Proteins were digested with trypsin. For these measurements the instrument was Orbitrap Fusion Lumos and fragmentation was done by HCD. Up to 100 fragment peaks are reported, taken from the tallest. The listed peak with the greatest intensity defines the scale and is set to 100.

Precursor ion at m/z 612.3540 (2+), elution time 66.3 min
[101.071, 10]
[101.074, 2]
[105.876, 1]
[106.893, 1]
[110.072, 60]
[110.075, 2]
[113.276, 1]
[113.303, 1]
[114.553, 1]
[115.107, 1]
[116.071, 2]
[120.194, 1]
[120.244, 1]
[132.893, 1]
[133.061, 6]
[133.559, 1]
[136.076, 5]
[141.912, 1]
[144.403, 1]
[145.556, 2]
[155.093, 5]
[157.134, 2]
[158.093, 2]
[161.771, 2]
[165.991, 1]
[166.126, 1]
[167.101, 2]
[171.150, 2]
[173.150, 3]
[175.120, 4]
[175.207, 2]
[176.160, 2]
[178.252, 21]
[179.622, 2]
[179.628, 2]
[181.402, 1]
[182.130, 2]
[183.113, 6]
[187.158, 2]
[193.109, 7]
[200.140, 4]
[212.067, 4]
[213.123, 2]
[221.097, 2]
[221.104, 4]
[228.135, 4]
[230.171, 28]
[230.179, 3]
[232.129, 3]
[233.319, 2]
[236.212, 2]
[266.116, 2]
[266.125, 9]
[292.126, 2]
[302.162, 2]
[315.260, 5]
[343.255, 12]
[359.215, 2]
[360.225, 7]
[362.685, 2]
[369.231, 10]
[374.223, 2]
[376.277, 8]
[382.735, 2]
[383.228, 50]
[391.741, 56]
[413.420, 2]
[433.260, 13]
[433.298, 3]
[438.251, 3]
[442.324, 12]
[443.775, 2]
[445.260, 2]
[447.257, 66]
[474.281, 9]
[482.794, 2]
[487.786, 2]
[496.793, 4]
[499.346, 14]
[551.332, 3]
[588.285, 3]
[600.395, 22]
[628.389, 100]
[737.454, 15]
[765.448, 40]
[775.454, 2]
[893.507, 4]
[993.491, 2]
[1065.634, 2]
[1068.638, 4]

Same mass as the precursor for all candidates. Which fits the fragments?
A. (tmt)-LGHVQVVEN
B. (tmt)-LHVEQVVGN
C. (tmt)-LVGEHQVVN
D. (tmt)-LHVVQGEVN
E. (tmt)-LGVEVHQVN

C fits best. Looking at matched b and y ions, we get 3 for A, 2 for B, 11 for C, 4 for D and 6 for E.

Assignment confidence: very high
Peak assignments: imm. Q at 101.071, imm. H at 110.072, y1 at 133.061, internal-QV-CO at 200.140, internal-QV at 228.135, tag ion at 230.171, y2 at 232.129, internal-HQ at 266.125, a1 at 315.260, b1 at 343.255, b5-H2O++ at 374.223, b5++ at 383.228, b6-H2O++ at 438.251, b2 at 442.324, b6++ at 447.257, b7-H2O++ at 487.786, b7++ at 496.793, b3 at 499.346, a4 at 600.395, b4 at 628.389, a5 at 737.454, b5 at 765.448, b6 at 893.507